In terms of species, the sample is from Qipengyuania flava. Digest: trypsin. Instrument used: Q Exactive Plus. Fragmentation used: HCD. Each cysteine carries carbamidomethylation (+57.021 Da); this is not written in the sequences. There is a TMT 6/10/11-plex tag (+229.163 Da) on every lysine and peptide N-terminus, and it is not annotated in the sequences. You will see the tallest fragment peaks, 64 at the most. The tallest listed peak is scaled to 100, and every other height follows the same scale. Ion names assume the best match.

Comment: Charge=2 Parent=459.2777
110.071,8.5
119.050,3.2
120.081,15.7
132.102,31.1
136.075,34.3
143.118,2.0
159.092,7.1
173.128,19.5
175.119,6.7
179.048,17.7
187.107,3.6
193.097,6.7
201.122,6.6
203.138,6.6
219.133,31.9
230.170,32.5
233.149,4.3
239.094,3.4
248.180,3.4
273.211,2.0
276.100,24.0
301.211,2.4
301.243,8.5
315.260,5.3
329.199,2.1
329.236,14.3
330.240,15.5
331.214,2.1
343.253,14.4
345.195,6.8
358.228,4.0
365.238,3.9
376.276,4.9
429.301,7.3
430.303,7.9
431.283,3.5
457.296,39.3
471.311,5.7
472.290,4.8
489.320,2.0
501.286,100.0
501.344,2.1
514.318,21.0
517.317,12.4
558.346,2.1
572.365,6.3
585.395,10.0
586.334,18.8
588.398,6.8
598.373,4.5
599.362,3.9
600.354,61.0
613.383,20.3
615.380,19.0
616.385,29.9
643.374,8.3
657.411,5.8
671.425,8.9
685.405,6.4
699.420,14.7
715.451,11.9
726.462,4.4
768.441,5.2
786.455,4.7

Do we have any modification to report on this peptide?
Negative.

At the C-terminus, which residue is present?
Leucine or isoleucine, symbol L/I.

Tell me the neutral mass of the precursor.
The calculation (m/z − 1.00728) × 2 returns 916.541 Da.

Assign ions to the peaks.
132.10 = y1 +L, 219.13 = y2 +S, 329.24 = b1 +V, 501.29 = b3 +GD, 600.35 = b4 +V, 699.42 = b5 +V, 786.46 = b6 +S, 201.12 = y2-H2O, 768.44 = b6-H2O, 301.24 = a1, 671.43 = a5, 230.17 = whole tag

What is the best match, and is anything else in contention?
VGDVVSL
Est. probability: 95%
Not ruled out: none in contention

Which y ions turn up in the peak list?
y1 and y2.

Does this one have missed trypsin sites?
None present.